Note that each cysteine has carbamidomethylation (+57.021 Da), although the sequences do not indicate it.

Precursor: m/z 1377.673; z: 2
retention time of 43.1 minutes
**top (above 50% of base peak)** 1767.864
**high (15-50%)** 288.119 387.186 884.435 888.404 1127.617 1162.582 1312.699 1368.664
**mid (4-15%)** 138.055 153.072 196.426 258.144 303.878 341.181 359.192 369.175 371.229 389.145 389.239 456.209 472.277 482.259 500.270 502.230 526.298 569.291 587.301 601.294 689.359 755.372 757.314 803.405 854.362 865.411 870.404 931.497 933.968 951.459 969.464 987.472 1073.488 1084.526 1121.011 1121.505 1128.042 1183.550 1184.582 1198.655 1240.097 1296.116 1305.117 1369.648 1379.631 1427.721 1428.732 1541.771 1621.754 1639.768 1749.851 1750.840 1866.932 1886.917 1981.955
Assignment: ESAVLSWDVPENDGGAPVKNYHIEK
Match probability: 99%
Backbone bonds with an ion: 19 of 24
Protein match: Titin (TTN, Q8WZ42)
Location: 27219-27243
Protein's organism: Homo sapiens
Fragment ions: 389.239: y3 | 526.298: y4 | 689.359: y5 | 803.405: y6 | 931.497: y7 | 1127.617: y9 | 1198.655: y10 | 1312.699: y12 | 1427.721: y13 | 1541.771: y14 | 1767.864: y16 | 884.435: y16^2+ | 1866.932: y17 | 933.968: y17^2+ | 1981.955: y18 | 1128.042: y20^2+ | 1184.582: y21^2+ | 288.119: b3 | 387.186: b4 | 500.270: b5 | 587.301: b6 | 888.404: b8 | 987.472: b9 | 1084.526: b10 | 1183.550: b22^2+ | 1240.097: b23^2+ | 258.144: y2-H2O | 371.229: y3-H2O | 1749.851: y16-H2O | 1750.840: y16-NH3 | 369.175: b4-H2O | 482.259: b5-H2O | 569.291: b6-H2O | 755.372: b7-H2O | 870.404: b8-H2O | 969.464: b9-H2O | 359.192: a4 | 472.277: a5 | 1368.664: precursor-H2O^2+ | 389.145: SWD internal | 502.230: LSWD internal | 1428.732: y13 isotope

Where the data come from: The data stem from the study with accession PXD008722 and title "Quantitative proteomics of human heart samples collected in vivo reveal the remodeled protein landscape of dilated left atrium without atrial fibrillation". Species: Homo sapiens. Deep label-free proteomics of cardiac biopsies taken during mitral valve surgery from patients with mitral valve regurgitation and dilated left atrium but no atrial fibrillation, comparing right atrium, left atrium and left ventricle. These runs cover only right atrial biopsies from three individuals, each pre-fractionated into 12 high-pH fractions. Digestion was done with trypsin. Tandem mass spectra were obtained on Q Exactive by means of HCD fragmentation.